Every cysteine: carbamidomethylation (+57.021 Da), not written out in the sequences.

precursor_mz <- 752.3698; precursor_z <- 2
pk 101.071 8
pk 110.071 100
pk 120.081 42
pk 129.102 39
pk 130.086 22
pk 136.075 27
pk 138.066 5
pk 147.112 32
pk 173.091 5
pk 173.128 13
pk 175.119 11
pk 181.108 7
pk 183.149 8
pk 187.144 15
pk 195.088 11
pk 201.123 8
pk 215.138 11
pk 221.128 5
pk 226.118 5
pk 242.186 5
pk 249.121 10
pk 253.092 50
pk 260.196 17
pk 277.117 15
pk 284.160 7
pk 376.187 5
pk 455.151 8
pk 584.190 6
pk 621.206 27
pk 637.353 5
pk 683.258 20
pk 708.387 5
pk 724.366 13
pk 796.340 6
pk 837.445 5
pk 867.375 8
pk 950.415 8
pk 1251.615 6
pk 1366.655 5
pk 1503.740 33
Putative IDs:
1) HDSDEVLATFELK	tentative
2) HDSDEVIATFELK	tentative
These differ only by I and L, which have the same mass.
Peak identities, taking the likeliest candidate:
110.07 → imm. H
253.09 → b2
120.08 → imm. F
129.10 → y1-18
147.11 → y1
130.09 → y1-17
683.26 → b6
260.20 → y2
277.12 → internal FE
249.12 → internal TF
867.38 → b8
455.15 → b4
950.42 → b9-18
1251.62 → y11
796.34 → b7
584.19 → b5
221.13 → internal TF-28
242.19 → y2-18
1366.66 → y12
637.35 → y5
708.39 → y6
173.09 → internal AT

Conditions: Peptides were generated by digestion with trypsin. Instrument: Q Exactive. Multiply charged fragments may be listed at their singly charged m/z, since the data were charge-deconvoluted.